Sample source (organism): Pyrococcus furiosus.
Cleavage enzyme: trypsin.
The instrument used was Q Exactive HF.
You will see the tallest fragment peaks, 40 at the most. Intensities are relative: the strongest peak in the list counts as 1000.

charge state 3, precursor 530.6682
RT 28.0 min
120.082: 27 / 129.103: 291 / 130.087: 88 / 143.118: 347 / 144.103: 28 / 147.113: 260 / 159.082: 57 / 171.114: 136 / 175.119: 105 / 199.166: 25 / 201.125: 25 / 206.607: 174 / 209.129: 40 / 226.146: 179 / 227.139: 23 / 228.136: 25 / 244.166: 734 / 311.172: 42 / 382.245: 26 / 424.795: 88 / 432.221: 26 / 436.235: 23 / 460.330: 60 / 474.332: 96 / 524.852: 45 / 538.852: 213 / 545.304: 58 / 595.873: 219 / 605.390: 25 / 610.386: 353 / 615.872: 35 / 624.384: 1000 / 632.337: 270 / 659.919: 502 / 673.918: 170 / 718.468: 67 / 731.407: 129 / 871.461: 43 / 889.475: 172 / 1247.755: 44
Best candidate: VRRPLIIVENGVPK
ID confidence: high, 99%
Next best: n/a
Calculated monoisotopic mass: 1588.9777 Da
Intensity explained: 54%
Bonds covered: 7 of 13
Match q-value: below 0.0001
Protein: DNA-directed RNA polymerase subunit beta (PF1564, Q8U0M3)
Taxon: Pyrococcus furiosus
Observed mass: 1588.983 Da
Fragment ions:
147.11: y1
244.17: y2
424.80: b7++
474.33: b8++
538.85: b9++
595.87: b10++
1247.76: b11
624.38: b11++
673.92: b12++
129.10: y1-H2O
130.09: y1-NH3
227.14: y2-NH3
382.25: y4-H2O
605.39: b5-NH3
718.47: b6-NH3
615.87: b11-NH3++